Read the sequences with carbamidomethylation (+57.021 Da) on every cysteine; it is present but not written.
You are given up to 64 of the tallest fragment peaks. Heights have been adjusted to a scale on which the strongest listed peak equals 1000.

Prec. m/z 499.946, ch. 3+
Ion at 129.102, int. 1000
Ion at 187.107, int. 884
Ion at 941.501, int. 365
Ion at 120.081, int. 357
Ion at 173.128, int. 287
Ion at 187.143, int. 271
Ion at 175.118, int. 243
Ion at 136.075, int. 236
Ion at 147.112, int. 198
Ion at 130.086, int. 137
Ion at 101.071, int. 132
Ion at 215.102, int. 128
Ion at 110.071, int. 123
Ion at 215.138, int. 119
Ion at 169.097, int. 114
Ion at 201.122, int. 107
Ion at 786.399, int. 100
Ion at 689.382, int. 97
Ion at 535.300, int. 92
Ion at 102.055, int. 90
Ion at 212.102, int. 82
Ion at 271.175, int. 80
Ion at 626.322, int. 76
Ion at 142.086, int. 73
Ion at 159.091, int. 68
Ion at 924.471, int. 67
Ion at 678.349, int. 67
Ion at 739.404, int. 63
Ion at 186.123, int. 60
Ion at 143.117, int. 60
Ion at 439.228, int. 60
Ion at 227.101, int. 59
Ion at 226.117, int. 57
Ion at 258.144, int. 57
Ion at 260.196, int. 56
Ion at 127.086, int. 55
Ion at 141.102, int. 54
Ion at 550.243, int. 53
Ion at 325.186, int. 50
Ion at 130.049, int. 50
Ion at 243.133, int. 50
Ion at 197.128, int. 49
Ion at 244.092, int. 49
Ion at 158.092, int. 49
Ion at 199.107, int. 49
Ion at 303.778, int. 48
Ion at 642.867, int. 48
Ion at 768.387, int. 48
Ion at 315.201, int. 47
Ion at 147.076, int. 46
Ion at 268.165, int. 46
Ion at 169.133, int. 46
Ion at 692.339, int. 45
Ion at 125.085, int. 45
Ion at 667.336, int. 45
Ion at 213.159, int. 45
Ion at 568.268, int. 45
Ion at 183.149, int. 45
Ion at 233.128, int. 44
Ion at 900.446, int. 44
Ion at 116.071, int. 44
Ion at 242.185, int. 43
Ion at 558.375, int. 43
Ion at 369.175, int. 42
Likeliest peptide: DVTLKPNLNEVQK (strong, 90%)
Molecular formula: C65H112N18O22
Explained intensity: 44%
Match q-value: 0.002
From protein: isopentenyl-diphosphate Delta-isomerase (LOC116302803, A0A6P8IMK7)
Location: 190-202
What each peak is:
m/z 101.071: Q immonium
m/z 102.055: E immonium
m/z 129.102: y1-H2O
m/z 130.086: y1-NH3
m/z 147.112: y1
m/z 187.107: a2
m/z 215.102: b2
m/z 258.144: y2-NH3
m/z 325.186: int PNL
m/z 439.228: int PNLN
m/z 535.300: y9++
m/z 568.268: int PNLNE
m/z 924.471: y8-NH3
m/z 941.501: y8

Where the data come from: Organism: Actinia fragacea. The enzyme used for digestion was trypsin. Measured on Q Exactive HF (HCD).